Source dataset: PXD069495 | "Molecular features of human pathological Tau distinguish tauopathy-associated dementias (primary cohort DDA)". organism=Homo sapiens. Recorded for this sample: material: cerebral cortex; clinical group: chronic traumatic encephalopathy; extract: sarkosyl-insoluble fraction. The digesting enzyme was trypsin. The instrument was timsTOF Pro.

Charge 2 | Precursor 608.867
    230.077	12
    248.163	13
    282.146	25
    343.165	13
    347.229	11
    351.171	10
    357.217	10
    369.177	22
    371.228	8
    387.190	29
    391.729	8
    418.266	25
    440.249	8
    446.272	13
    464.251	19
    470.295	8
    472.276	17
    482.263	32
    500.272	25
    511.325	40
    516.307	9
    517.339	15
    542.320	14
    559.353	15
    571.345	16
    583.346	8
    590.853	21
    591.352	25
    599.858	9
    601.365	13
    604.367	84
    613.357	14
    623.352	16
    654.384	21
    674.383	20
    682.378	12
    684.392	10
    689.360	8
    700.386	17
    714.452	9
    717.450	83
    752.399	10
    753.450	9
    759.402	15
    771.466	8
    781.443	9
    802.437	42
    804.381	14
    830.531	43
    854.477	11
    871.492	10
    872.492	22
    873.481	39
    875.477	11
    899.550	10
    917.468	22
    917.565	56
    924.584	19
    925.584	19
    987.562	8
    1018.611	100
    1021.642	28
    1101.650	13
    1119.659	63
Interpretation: PTTSLISVAVTK
How sure: near certain
Calculated mass: 1215.7075 Da
Matched intensity: 54%
Bond coverage: 10 of 11
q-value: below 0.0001
Protein: Alpha-aminoadipic semialdehyde dehydrogenase (ALDH7A1, P49419)
Taxon: Homo sapiens
Measured neutral mass: 1215.719 Da
Specificity: one end was not made by the enzyme
Labelled peaks: 248.16 = y2 | 282.15 = b3-H2O | 347.23 = y3 | 369.18 = b4-H2O | 371.23 = internal ISVA | 387.19 = b4 | 418.27 = y4 | 472.28 = a5 | 482.26 = b5-H2O | 500.27 = b5 | 517.34 = y5 | 599.86 = precursor-H2O²⁺ | 604.37 = y6 | 613.36 = b6 | 682.38 = b7-H2O | 700.39 = b7 | 717.45 = y7 | 781.44 = b8-H2O | 830.53 = y8 | 899.55 = y9-H2O | 917.57 = y9 | 1018.61 = y10 | 1101.65 = y11-H2O | 1119.66 = y11